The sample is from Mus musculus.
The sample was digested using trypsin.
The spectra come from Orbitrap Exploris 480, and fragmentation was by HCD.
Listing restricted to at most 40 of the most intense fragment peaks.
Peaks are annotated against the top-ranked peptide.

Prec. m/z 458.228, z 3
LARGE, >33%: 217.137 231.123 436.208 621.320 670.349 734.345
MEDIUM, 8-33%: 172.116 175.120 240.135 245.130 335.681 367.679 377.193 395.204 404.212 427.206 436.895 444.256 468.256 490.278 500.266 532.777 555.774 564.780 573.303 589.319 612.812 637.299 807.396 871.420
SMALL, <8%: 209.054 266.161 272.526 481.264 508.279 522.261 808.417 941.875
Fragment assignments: 175.12: y1+, 217.14: a2+, 245.13: b2+, 266.16: int. KH, 335.68: y6-CH4SO++, 367.68: y6++, 377.19: int. EKH-H2O, 395.20: int. EKH, 404.21: y7-CH4SO++, 427.21: y7-H2O++, 436.21: y7++, 436.90: precursor-CH4SO+++, 444.26: y4-CH4SO+, 532.78: y9-CH4SO++, 555.77: y9-H2O++, 564.78: y9++, 573.30: y5-CH4SO+, 589.32: y10-CH4SO++, 612.81: y10-NH3++, 621.32: y10++, 637.30: y5+, 670.35: y6-CH4SO+, 734.35: y6+, 871.42: y7+
Leading candidate: MLEKHPEM(ox)VSR
Reliability: 99%
Bond coverage: 6 of 10; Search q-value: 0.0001; Organism: Mus musculus; Observed mass: 1371.662 Da; Order taken from the database: E3-K4, E7-S10